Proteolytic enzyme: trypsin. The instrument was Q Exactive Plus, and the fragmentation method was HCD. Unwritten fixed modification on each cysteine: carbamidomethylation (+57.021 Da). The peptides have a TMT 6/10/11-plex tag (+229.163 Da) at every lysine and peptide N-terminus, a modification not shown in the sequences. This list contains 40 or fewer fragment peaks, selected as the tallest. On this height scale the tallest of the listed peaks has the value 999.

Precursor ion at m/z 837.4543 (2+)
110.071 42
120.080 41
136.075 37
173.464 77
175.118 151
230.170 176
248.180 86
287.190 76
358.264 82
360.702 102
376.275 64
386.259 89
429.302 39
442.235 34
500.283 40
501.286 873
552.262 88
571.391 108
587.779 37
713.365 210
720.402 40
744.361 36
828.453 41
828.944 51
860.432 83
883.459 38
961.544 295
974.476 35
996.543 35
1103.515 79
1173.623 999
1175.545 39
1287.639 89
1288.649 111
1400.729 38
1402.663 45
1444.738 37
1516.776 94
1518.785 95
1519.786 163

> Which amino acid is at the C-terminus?
Residue: arginine (R).

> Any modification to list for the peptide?
No, nothing to report.

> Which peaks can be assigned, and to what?
m/z 175.118: y1 +R
m/z 571.391: y5
m/z 961.544: y8 +FNE
m/z 1173.623: y10 +PD
m/z 1288.649: y11 +D
m/z 287.190: b1 +G
m/z 386.259: b2 +V
m/z 501.286: b3 +D
m/z 713.365: b5 +PD
m/z 860.432: b6 +F
m/z 974.476: b7 +N
m/z 1103.515: b8 +E
m/z 1287.639: b10 +AL
m/z 1400.729: b11 +I
m/z 358.264: a2
m/z 828.453: prec-H2O++
m/z 828.944: prec-NH3++
m/z 120.080: immonium F
m/z 230.170: cleaved tag

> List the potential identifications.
{"GVDPDFNEALIVR": "99%"}

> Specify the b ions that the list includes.
b1, b2, b3, b5, b6, b7, b8, b10 and b11.